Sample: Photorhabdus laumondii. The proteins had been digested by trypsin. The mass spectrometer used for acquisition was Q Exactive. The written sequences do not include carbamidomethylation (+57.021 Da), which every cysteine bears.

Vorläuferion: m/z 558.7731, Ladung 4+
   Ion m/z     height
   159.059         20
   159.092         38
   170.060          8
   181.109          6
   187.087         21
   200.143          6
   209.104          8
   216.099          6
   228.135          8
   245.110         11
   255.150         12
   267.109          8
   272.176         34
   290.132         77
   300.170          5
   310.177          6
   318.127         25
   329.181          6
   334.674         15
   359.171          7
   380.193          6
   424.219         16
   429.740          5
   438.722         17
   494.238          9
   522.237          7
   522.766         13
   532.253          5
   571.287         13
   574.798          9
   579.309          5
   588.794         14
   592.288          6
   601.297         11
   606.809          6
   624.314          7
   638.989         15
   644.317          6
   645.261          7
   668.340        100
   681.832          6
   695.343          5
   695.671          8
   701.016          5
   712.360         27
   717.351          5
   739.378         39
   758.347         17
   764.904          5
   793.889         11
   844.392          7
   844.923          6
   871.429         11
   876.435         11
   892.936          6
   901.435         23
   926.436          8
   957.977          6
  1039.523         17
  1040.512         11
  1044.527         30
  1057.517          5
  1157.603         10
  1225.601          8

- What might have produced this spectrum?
  * MWINTYHELPAHAPFGGYK, 0.99

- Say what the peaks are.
  310.177 → y2
424.219 → y4
571.287 → y5
668.340 → y6
334.674 → y6²⁺
739.378 → y7
876.435 → y8
438.722 → y8²⁺
1044.527 → y10
522.766 → y10²⁺
1157.603 → y11
579.309 → y11²⁺
712.360 → y13²⁺
793.889 → y14²⁺
901.435 → y16²⁺
601.297 → y16³⁺
957.977 → y17²⁺
638.989 → y17³⁺
701.016 → y18³⁺
318.127 → b2
290.132 → a2
181.109 → internal AH-CO
200.143 → internal IN-CO
209.104 → internal AH
216.099 → internal NT
228.135 → internal IN
267.109 → internal HE
272.176 → internal WI-CO
300.170 → internal WI
329.181 → internal INT
359.171 → internal PFGG
380.193 → internal HEL
522.237 → internal PFGGY
159.092 → imm. W

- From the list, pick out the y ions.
  y2, y4, y5, y6, y7, y8, y10, y11, y13, y14, y16, y17 and y18.